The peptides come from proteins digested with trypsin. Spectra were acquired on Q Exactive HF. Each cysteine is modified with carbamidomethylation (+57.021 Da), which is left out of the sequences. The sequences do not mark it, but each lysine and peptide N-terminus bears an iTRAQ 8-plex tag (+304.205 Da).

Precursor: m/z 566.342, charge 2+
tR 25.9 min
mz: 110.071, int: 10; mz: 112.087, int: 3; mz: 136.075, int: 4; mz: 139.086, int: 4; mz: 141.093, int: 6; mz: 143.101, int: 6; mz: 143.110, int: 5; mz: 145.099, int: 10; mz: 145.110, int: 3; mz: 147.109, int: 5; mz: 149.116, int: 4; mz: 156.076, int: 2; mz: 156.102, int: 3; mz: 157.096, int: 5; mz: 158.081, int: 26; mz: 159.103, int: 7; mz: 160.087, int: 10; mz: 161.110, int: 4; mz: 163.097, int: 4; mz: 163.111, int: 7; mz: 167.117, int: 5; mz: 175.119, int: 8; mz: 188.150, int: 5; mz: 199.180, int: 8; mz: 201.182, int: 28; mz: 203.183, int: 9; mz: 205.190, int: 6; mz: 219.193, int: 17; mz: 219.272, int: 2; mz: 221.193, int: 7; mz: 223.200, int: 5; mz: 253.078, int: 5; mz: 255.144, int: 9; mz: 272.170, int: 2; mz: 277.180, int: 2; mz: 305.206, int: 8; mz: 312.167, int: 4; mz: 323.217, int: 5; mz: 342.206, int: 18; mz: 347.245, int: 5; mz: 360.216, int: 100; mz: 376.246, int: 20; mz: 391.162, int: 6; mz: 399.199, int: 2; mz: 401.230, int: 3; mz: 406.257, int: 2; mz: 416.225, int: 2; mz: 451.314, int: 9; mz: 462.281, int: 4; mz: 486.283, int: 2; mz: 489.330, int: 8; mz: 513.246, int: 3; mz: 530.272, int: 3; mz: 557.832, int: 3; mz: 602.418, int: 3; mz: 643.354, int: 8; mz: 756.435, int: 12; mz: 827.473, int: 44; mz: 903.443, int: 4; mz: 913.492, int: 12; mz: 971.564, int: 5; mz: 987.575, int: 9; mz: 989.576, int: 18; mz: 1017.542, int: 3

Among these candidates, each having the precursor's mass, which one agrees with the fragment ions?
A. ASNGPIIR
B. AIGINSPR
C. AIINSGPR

Answer: C, AIINSGPR.

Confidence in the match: 99%
Annotation:
175.12 → y1
272.17 → y2
416.23 → y4
530.27 → y5
643.35 → y6
756.44 → y7
376.25 → b1
489.33 → b2
602.42 → b3
255.14 → y2-NH3
312.17 → y3-NH3
399.20 → y4-NH3
513.25 → y5-NH3
557.83 → precursor-NH3²⁺
112.09 → imm. R-NH3